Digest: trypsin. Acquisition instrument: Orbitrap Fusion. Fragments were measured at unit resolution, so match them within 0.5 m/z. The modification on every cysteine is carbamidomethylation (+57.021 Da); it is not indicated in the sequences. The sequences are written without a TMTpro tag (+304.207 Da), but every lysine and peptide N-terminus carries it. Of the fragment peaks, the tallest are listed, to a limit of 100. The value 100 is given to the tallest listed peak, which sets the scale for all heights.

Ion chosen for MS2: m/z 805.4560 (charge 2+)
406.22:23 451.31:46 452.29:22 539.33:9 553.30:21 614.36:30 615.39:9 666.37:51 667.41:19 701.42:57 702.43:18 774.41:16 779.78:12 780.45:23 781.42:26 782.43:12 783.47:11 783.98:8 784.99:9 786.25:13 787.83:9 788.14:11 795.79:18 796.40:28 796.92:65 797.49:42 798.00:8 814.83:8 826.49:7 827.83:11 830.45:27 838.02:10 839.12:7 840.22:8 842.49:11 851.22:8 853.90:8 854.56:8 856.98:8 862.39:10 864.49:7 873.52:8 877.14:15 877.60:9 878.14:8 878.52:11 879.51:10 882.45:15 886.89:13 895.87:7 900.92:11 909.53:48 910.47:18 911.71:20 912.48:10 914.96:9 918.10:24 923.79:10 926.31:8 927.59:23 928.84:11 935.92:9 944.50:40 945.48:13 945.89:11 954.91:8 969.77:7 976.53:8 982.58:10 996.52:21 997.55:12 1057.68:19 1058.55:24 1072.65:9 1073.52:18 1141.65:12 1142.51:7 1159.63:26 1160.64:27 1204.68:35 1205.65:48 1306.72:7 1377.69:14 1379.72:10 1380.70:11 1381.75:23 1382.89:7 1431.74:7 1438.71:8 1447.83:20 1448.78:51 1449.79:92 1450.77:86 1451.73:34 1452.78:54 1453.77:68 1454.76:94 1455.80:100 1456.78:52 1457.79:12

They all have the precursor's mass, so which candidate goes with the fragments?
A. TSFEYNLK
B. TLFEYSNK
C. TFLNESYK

Answer: C (TFLNESYK). Matching b and y ions: 4 for A, 7 for B and 14 for C.

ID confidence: 99%
Fragment ions: {"parent-H2O++": 796.92, "y3+": 701.42, "b3+": 666.37, "b5+": 909.53, "y1+": 451.31, "y5+": 944.50, "y7+": 1204.68, "y2+": 614.36, "y4+": 830.45, "b7+": 1159.63, "b4+": 780.45, "b1+": 406.22, "b2+": 553.30, "b6+": 996.52, "y6+": 1057.68, "b3+ 13C": 667.41, "y3+ 13C": 702.43, "b5+ 13C": 910.47, "y5+ 13C": 945.48, "b7-H2O+": 1141.65, "b6+ 13C": 997.55, "y2+ 13C": 615.39}